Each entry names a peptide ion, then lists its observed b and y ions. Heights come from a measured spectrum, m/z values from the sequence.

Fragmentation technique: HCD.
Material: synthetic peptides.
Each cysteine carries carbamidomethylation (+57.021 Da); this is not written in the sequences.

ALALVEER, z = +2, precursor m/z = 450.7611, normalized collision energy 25
175.119 3 y1
185.128 58 b2
256.166 33 b3
266.640 1 y4^2
304.162 8 y2
323.182 2 y5^2
358.701 3 y6^2
369.250 6 b4
415.243 3 y7^2
433.204 19 y3
468.318 1 b5
532.273 51 y4
645.357 39 y5
716.394 100 y6
829.478 1 y7

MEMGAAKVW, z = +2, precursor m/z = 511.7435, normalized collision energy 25
205.097 16 y1
261.090 100 b2
304.166 6 y2
381.702 15 y7^2
392.131 8 b3
432.261 7 y3
446.223 2 y8^2
449.152 2 b4
503.298 11 y4
520.189 3 b5
574.335 7 y5
591.227 3 b6
631.356 42 y6
719.321 3 b7
762.397 63 y7
818.390 13 b8
891.439 12 y8

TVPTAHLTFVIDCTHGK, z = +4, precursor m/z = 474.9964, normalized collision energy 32
147.113 17 y1
201.123 76 b2
204.134 20 y2
301.639 20 y5^2
341.193 36 y3
359.153 8 y6^2
411.229 3 b8^2
415.695 24 y7^2
442.241 23 y4
465.229 12 y8^2
538.763 6 y9^2
566.287 28 y15^3
589.287 8 y10^2
602.271 70 y5
645.829 4 y11^2
714.359 11 y12^2
717.298 95 y6
749.877 12 y13^2
800.401 9 y14^2
830.383 100 y7
929.451 30 y8
1076.519 16 y9
1177.567 11 y10
1290.651 5 y11

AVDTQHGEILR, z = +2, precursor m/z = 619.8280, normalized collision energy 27
171.113 19 b2
175.119 19 y1
286.140 15 b3
288.203 8 y2
362.709 13 y6^2
387.187 16 b4
401.287 11 y3
426.738 4 y7^2
477.262 47 y8^2
515.246 9 b5
530.330 6 y4
534.775 100 y9^2
584.309 22 y10^2
587.351 64 y5
652.305 24 b6
709.326 4 b7
724.410 81 y6
838.369 10 b8
852.469 22 y7
951.453 11 b9
953.516 12 y8
1064.537 9 b10
1068.543 32 y9

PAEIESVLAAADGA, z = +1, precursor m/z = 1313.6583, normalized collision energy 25
298.140 22 b3
411.224 32 b4
540.266 57 b5
588.299 9 y7
627.298 34 b6
726.367 62 b7
839.451 84 b8
910.488 87 b9
981.525 100 b10
1052.562 44 b11
1167.589 66 b12
1224.611 18 b13

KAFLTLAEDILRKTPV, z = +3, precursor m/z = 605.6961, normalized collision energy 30
118.086 7 y1
200.139 13 b2
215.139 100 y2
316.187 9 y3
347.208 8 b3
413.779 17 y7^2
460.292 7 b4
471.293 10 y8^2
561.340 6 b5
571.332 22 y10^2
627.874 16 y11^2
674.424 7 b6
678.398 31 y12^2
686.403 4 b12^2
713.467 14 y6
734.940 22 y13^2
745.461 9 b7
750.451 14 b13^2
800.975 30 b14^2
808.475 47 y14^2
826.551 4 y7
843.993 45 y15^2
941.578 8 y8
989.530 10 b9
1070.620 11 y9
1141.658 15 y10
1254.742 7 y11

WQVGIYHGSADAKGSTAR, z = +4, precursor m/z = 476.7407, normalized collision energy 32
175.119 7 y1
246.156 2 y2
310.180 14 y6^2
315.145 10 b2
345.698 39 y7^2
347.204 4 y3
386.527 10 y12^3
403.212 3 y8^2
414.214 2 b3
434.236 9 y4
438.730 2 y9^2
440.881 7 y13^3
471.235 3 b4
478.576 1 y14^3
482.246 3 y10^2
491.257 100 y5
497.583 9 y15^3
510.757 26 y11^2
530.606 7 y16^3
550.270 2 b10^2
579.286 31 y12^2
619.352 10 y6
643.302 5 b12^2
660.818 16 y13^2
690.389 7 y7
717.360 2 y14^2
745.871 14 y15^2
795.405 1 y16^2
805.416 4 y8
876.453 3 y9
963.485 3 y10
1020.507 11 y11

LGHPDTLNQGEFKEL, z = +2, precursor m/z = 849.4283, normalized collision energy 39
132.102 5 y1
171.113 3 b2
308.172 100 b3
389.239 22 y3
405.224 13 b4
424.717 3 b8^2
520.251 11 b5
536.308 6 y4
621.299 12 b6
722.372 8 y6
734.383 15 b7
848.426 16 b8
976.485 8 b9
1033.506 7 b10
1162.549 13 b11
1293.632 3 y11
1309.617 3 b12
1390.685 6 y12

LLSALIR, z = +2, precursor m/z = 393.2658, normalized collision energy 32
175.119 11 y1
227.175 9 b2
288.203 3 y2
385.245 2 b4
401.287 5 y3
472.324 8 y4
559.356 100 y5
672.440 18 y6